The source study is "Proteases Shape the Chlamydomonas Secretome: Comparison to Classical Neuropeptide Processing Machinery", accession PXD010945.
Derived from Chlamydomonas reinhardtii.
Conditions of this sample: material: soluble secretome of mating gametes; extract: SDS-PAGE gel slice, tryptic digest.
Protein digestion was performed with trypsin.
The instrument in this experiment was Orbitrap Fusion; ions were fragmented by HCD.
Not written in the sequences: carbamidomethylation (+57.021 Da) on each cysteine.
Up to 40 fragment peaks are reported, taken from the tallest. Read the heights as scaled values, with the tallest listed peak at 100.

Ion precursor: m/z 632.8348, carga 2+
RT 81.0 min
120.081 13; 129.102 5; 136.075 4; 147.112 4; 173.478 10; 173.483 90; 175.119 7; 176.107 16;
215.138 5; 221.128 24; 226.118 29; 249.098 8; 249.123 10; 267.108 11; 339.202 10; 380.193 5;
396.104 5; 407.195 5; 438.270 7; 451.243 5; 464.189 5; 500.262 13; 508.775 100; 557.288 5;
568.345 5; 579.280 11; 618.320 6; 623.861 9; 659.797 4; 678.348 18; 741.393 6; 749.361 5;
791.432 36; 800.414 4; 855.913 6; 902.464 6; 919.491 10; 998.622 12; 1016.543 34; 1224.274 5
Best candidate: FTPQLVTAMEK - very strong
Modified residues: none
Molecular formula: C57H93N13O17S
Precursor error: +1.4 ppm
Matched intensity: 59%
Cleavages seen: 7 of 10
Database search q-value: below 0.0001
Protein: Thioredoxin domain-containing protein (CHLRE_02g093750v5, A0A2K3E1G0)
Organism: Chlamydomonas reinhardtii
Observed mass: 1263.655 Da
Order taken from the database: F1-T2, T7-A8, M9-E10
Peak labels:
| m/z | ion |
|---|---|
| 508.775 | y9++ |
| 791.432 | y7 |
| 1016.543 | y9 |
| 226.118 | int. PQ |
| 221.128 | a2 |
| 678.348 | y6 |
| 120.081 | imm(F) |
| 500.262 | y9-NH3++ |
| 579.280 | y5 |
| 249.123 | b2 |
| 339.202 | int. PQL |
| 919.491 | y8 |
| 438.270 | int. PQLV |
| 902.464 | y8-NH3 |
| 407.195 | y3 |
| 129.102 | y1-H2O |
| 451.243 | y8-H2O++ |
| 147.112 | y1 |